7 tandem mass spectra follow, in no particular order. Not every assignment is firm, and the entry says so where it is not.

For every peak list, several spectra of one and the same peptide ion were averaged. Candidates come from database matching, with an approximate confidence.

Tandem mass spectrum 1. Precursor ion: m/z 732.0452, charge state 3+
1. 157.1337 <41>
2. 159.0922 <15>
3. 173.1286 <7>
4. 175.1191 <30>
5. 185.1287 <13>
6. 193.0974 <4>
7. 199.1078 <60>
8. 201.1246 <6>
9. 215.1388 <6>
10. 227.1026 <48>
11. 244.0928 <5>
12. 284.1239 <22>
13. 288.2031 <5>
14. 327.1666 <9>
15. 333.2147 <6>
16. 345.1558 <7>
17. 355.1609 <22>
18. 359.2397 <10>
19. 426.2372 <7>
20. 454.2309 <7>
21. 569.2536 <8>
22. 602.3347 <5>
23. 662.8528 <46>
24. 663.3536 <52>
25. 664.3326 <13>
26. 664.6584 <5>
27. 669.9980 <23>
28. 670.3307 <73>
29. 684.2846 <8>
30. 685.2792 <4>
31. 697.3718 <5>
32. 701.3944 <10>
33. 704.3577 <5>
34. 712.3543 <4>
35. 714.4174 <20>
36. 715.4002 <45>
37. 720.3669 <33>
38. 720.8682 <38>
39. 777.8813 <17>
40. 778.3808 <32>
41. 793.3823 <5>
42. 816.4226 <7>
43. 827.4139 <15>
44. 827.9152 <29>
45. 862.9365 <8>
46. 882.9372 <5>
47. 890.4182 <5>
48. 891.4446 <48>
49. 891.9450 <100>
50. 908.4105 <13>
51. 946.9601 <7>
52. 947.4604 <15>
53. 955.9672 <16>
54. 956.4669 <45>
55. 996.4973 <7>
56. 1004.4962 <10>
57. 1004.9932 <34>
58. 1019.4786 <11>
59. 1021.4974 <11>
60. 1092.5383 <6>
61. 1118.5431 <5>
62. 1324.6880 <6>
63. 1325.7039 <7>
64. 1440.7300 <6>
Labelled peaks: y1 = 175.12; y2 = 288.20; y3 = 359.24; y6 = 701.39; y7 = 816.42; b2 = 185.13; y18-H2O++ = 996.50; a2 = 157.13
Candidate: AIPEGAVDNAQLR[Carbamyl]DVNEAIR
Probability correct: 0.90
Molecular formula: C91H152N30O33
Order taken from the database: A1-I2, P3-R13, V15-E17

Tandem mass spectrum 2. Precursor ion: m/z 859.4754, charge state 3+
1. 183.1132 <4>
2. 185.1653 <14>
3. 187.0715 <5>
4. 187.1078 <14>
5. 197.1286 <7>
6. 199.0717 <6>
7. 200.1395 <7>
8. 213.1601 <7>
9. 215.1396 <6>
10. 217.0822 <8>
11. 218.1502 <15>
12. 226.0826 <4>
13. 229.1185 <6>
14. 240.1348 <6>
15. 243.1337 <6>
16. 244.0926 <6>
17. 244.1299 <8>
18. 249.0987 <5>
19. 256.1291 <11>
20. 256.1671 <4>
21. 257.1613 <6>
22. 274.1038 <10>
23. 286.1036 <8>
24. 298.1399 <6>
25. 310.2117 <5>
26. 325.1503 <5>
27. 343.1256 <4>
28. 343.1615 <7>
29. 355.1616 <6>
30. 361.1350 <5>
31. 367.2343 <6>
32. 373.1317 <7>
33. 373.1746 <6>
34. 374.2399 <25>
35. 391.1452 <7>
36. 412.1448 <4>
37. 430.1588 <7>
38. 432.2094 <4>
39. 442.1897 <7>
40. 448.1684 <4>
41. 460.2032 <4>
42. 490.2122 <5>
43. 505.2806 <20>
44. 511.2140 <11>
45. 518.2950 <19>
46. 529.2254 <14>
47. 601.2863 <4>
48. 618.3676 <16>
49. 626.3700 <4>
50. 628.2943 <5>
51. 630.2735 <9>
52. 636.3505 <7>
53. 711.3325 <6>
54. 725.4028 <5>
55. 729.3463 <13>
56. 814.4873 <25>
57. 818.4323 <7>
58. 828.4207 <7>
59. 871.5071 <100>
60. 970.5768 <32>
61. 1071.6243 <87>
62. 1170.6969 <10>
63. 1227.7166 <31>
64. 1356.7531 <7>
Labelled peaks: y2 = 218.15; y4 = 374.24; y5 = 505.28; y6 = 618.37; y8 = 814.49; y9 = 871.51; y10 = 970.58; y11 = 1071.62; y12 = 1170.70; y13 = 1227.72; y14 = 1356.75; y2-H2O = 200.14; b2-H2O = 183.11; internal VL-CO = 185.17; internal EG = 187.07; internal VS = 187.11; internal PV = 197.13; internal SE-H2O = 199.07; internal VL = 213.16; internal SE = 217.08; internal SEG = 274.10; internal PVL = 310.21; internal SSEG = 361.14; internal GPVL = 367.23; internal SEGV = 373.17; internal SSSE = 391.15
Candidate: ISYNLLRVSSSEGVTVGPVLMGVAK
Probability correct: 0.90
Molecular formula: C114H194N30O35S
Taxon: Escherichia coli
Order taken from the database: I1-S11, P18-V19, G22-V23, A24-K25

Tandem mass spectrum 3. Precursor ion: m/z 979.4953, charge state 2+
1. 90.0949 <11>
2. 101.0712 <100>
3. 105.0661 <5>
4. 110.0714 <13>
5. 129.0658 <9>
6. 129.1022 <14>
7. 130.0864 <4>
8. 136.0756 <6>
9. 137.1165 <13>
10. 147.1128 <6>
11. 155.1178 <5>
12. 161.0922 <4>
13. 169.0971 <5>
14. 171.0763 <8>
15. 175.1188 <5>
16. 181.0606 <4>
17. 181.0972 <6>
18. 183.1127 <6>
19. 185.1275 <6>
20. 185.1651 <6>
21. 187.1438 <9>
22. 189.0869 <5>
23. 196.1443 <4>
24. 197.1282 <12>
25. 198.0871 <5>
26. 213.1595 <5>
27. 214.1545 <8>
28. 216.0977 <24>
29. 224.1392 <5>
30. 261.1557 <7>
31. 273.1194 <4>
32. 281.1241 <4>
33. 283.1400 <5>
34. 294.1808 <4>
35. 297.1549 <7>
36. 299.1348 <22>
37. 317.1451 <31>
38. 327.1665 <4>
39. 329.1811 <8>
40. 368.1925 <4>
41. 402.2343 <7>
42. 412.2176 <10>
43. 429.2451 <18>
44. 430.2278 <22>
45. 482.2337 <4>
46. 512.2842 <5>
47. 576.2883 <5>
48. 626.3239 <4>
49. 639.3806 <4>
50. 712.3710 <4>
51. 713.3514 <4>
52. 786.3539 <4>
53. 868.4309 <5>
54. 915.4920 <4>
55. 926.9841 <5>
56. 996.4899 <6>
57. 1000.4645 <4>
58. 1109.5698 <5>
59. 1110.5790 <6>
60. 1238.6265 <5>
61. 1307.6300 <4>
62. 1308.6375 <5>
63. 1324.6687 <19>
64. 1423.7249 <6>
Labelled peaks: y1 = 147.11; y2 = 261.16; y4 = 429.25; y6 = 639.38; b2 = 189.09; b3 = 317.15; b4 = 430.23; y1-H2O = 129.10; y1-NH3 = 130.09; b2-H2O = 171.08; b3-H2O = 299.13; b4-H2O = 412.22; a2 = 161.09; a4 = 402.23; internal PAN = 283.14; internal SQL = 329.18; imm(Q) = 101.07
Candidate: TSQLVS[Carbamidomethyl]QICNM[Carbamidomethyl]PIPANK
Probability correct: 0.90
Molecular formula: C82H140N24O27S2
Taxon: Escherichia coli
Order taken from the database: T1-S2, V5-M11, P12-I13, P14-A15

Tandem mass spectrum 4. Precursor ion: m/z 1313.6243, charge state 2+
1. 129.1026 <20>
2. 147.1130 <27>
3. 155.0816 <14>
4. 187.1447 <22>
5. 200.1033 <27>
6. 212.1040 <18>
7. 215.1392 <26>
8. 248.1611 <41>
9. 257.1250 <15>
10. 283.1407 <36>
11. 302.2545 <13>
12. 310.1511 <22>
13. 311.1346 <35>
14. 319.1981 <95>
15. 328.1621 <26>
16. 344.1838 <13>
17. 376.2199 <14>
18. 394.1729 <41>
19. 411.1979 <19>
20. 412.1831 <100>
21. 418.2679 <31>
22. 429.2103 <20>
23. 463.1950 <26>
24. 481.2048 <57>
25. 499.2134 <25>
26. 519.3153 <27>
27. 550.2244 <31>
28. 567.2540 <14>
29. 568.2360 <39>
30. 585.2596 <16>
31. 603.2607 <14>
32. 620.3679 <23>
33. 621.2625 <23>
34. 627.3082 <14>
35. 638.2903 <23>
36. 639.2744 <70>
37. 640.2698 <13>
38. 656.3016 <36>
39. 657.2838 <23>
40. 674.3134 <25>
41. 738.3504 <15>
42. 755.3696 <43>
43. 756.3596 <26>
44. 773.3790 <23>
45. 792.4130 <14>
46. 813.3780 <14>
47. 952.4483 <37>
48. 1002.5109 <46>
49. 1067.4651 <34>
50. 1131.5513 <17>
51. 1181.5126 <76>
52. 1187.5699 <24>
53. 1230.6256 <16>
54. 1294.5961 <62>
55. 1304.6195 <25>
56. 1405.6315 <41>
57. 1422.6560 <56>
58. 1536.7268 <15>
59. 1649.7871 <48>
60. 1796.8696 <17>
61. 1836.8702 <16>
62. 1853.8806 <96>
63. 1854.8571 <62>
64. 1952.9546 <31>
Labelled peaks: y1 = 147.11; y2 = 248.16; y3 = 319.20; y4 = 418.27; y5 = 519.32; y6 = 620.37; y7 = 792.41; y8 = 952.45; y9 = 1067.47; y10 = 1181.51; y11 = 1294.60; y12 = 1422.66; y14 = 1649.79; y15 = 1796.87; y16 = 1853.88; y17 = 1952.95; b2 = 200.10; b3 = 257.13; b4 = 328.16; b5 = 429.21; b8 = 674.31; b9 = 773.38; y1-H2O = 129.10; y12-NH3 = 1405.63; b4-H2O = 310.15; b4-NH3 = 311.13; b5-H2O = 411.20; b5-NH3 = 412.18; b6-NH3 = 499.21; b7-H2O = 585.26; b8-H2O = 656.30; b8-NH3 = 657.28; b9-H2O = 755.37; b9-NH3 = 756.36; b10-NH3 = 813.38; b13-NH3 = 1187.57; prec-H2O++ = 1304.62; y16 iso1 = 1854.86
Candidate: QAGATSSAVGFNIQLNDC[Carbamidomethyl]D[Carbamidomethyl]TTVATK
Probability correct: 0.99
Molecular formula: C108H176N32O42S
Order taken from the database: Q1-A2, S6-A8, N12-I13

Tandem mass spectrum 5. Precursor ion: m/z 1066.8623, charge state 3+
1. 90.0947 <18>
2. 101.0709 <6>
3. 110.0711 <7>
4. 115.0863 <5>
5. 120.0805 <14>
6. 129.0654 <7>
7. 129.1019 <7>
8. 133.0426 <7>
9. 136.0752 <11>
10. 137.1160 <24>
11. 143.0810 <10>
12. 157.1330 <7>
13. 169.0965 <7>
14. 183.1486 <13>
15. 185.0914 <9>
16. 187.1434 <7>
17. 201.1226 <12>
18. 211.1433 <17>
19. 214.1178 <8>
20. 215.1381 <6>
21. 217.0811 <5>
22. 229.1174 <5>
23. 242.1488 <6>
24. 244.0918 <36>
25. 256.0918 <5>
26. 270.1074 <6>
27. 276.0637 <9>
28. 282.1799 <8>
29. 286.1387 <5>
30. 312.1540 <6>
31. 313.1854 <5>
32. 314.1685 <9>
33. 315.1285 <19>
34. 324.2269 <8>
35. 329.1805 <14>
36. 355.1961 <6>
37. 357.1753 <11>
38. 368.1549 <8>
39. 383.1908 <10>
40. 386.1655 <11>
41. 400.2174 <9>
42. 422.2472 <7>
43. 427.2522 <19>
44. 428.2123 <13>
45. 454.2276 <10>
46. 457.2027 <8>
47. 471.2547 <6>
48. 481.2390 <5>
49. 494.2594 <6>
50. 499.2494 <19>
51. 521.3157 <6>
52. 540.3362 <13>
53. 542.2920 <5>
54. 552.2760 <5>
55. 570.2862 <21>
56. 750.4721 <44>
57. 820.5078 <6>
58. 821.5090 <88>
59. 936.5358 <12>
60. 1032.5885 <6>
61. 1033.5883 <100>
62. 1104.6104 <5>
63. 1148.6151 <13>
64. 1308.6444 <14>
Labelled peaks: b2 = 129.07; b3 = 244.09; b4 = 357.18; b5 = 428.21; b6 = 499.25; b7 = 570.29; b6-H2O = 481.24; b7-H2O = 552.28; a2 = 101.07; a4 = 329.18; a5 = 400.22; a6 = 471.25; a7 = 542.29
Candidate: AGDIAAAIGLK[Carboxymethyl]DVTTGDTLC[Carboxymethyl]DPDAPIILER[Carboxymethyl]
Probability correct: 0.60

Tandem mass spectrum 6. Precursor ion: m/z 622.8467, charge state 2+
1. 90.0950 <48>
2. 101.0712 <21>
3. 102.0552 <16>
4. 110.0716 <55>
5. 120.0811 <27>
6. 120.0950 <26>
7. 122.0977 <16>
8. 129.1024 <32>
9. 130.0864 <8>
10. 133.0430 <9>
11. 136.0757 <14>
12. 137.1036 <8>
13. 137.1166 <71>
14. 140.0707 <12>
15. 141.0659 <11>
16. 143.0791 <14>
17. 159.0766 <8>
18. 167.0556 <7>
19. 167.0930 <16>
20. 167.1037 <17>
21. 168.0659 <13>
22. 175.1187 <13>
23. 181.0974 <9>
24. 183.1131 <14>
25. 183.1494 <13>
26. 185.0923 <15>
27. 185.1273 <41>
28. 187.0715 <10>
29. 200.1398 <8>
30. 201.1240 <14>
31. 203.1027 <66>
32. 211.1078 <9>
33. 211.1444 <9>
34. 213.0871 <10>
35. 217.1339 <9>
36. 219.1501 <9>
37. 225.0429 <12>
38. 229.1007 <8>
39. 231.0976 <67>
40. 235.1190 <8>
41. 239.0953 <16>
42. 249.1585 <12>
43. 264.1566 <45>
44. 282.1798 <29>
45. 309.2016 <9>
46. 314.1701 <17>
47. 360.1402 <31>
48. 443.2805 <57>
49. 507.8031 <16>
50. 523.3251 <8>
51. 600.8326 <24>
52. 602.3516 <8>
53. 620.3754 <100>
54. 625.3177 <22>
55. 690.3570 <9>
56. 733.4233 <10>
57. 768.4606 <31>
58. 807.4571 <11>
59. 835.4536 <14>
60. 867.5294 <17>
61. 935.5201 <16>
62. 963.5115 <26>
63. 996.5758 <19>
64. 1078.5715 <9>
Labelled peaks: y1 = 185.13; y2 = 282.18; y4 = 523.33; y5 = 620.38; y7++ = 443.28; y8++ = 507.80; b2 = 231.10; b3 = 360.14; b5 = 625.32; b7 = 835.45; b8 = 963.51; b2-H2O = 213.09; a2 = 203.10; a7 = 807.46; a8 = 935.52; imm(Q) = 101.07; imm(E) = 102.06
Candidate: TEEVR[Label:13C(6)15N(4)]PLQPR[Label:13C(6)15N(4)]
Probability correct: 0.99
Molecular formula: C40[13C]12H89N9[15N]8O17
Taxon: Escherichia coli
Order taken from the database: T1-E2, V4-R5

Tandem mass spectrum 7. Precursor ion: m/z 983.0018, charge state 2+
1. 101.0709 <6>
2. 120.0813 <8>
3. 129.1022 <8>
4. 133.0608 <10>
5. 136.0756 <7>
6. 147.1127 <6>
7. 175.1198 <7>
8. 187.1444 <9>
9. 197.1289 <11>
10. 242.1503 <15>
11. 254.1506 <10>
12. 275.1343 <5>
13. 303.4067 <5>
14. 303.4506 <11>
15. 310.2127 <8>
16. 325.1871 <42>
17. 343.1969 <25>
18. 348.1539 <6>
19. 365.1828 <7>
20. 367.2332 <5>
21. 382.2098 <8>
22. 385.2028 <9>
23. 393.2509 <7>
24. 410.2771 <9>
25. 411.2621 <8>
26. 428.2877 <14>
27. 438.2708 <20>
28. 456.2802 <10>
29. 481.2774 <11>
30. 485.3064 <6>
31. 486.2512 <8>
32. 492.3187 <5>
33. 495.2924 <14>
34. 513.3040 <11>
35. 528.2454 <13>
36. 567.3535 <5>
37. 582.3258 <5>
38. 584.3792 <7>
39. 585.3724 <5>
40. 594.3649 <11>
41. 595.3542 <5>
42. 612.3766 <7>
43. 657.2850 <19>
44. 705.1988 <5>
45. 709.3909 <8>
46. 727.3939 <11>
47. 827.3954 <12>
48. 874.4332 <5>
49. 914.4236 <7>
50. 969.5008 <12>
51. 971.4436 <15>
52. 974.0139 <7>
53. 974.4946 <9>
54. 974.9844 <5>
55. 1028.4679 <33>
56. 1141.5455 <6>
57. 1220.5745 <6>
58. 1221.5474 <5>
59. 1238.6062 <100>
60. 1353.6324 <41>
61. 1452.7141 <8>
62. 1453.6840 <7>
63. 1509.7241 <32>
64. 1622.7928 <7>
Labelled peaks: y1 = 147.11; y2 = 365.18; y3 = 528.25; y4 = 657.29; y6 = 827.40; y7 = 914.42; y8 = 971.44; y9 = 1028.47; y10 = 1141.55; y11 = 1238.61; y12 = 1353.63; y13 = 1452.71; y14 = 1509.72; y15 = 1622.79; b3 = 242.15; b4 = 343.20; b5 = 456.28; b6 = 513.30; b7 = 612.38; b8 = 727.39; y1-H2O = 129.10; y2-NH3 = 348.15; b4-H2O = 325.19; b5-H2O = 438.27; b6-H2O = 495.29; b7-H2O = 594.36; b8-H2O = 709.39; a2 = 101.07; a5 = 428.29; a6 = 485.31; a7 = 584.38; prec-NH3++ = 974.49; internal LGVD = 385.20; imm(Y) = 136.08; a7 iso1 = 585.37; prec-NH3++ iso1 = 974.98
Candidate: AGLTLGVDPLGGSGIEYW[Dioxidation]K
Probability correct: 0.99
Molecular formula: C89H137N21O29
Taxon: Escherichia coli
Order taken from the database: A1-L3, G14-I15

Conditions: Taxonomy: Escherichia coli. Fragmentation = HCD.